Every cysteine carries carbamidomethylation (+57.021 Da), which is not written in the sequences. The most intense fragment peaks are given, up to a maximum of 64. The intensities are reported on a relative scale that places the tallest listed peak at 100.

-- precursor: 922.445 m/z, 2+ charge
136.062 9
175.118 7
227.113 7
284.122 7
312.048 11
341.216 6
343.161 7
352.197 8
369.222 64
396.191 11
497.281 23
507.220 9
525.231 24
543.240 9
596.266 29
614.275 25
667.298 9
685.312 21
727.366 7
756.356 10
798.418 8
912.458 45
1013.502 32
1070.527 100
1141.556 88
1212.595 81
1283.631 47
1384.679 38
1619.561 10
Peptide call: EATGTTAAAGTGGATEQPPR (0.99)
Molecular formula: C74H122N24O31 | Monoisotopic mass: 1842.8708 Da | Cleavages seen: 12 of 19 | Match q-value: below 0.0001 | Neutral mass: 1842.875 Da | Residues whose order the peaks leave open: E1-T5, T15-E16
Annotated peaks: y11 1070.527, y12 1141.556, y13 1212.595, y3 369.222, y14 1283.631, y9 912.458, y15 1384.679, y10 1013.502, b7-18 614.275, y4 497.281, b8-18 685.312, b9-18 756.356, b6-18 543.240, y7 798.418, y3-17 352.197, y6 727.366, y1 175.118, b3-18 284.122

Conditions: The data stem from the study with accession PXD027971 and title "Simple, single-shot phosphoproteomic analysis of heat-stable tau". Species listed for the study: Macaca mulatta and Rattus norvegicus. Sample conditions: material: dorsolateral prefrontal cortex; time: 25.3 years of age; age group: aged; extract: heat-stable fraction, total lysate (unenriched). Protease: trypsin. Acquired on Q Exactive.